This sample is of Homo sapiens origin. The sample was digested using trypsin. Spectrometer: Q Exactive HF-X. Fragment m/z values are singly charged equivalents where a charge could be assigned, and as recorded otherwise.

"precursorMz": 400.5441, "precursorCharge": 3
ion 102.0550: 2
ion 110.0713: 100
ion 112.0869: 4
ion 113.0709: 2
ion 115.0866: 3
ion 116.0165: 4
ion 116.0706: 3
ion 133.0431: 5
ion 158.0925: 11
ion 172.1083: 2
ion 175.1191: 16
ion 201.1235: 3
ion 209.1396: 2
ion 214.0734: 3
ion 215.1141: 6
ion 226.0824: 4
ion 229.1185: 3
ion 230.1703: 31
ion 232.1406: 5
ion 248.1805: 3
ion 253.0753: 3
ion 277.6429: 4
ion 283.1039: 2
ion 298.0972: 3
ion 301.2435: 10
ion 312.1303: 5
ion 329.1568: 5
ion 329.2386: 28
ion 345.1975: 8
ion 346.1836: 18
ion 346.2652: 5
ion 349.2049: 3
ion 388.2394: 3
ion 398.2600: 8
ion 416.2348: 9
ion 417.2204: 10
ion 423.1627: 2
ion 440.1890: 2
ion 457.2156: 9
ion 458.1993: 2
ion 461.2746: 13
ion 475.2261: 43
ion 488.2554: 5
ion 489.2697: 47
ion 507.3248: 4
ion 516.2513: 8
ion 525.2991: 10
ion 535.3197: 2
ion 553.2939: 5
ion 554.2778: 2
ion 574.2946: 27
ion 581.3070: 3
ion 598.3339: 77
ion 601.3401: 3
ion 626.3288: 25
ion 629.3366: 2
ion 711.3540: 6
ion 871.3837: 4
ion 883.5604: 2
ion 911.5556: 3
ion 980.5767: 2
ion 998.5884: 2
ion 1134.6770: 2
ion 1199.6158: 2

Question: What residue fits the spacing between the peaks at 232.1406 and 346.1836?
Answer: A difference of 114.0430 is observed; it matches asparagine (N), residue mass 114.0429.

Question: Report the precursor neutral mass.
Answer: Take the m/z, subtract 1.00728, multiply what remains by 3, and you get 1198.610 Da.

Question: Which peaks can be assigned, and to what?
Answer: 175.1191 is y1, 232.1406 is y2, 346.1836 is y3, 475.2261 is y4, 574.2946 is y5, 711.3540 is y6, 871.3837 is y7, 329.2386 is b1, 489.2697 is b2, 626.3288 is b3, 158.0925 is y1-NH3, 215.1141 is y2-NH3, 329.1568 is y3-NH3, 457.2156 is y4-H2O, 458.1993 is y4-NH3, 301.2435 is a1, 461.2746 is a2, 598.3339 is a3, 1199.6158 is precursor, 201.1235 is int VE-CO, 229.1185 is int VE, 298.0972 is int C[Carbamidomethyl]H, 102.0550 is immonium E, 110.0713 is immonium H, 112.0869 is immonium R-NH3, 133.0431 is immonium C(cam), 230.1703 is whole tag

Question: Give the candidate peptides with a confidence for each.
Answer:
1. [TMT6plex]-VC[Carbamidomethyl]HVENGR [99%]

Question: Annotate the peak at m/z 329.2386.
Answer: What appears at m/z 329.2386 is b1, namely the first residue (V), charge 1+.

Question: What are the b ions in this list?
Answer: b1, b2 and b3.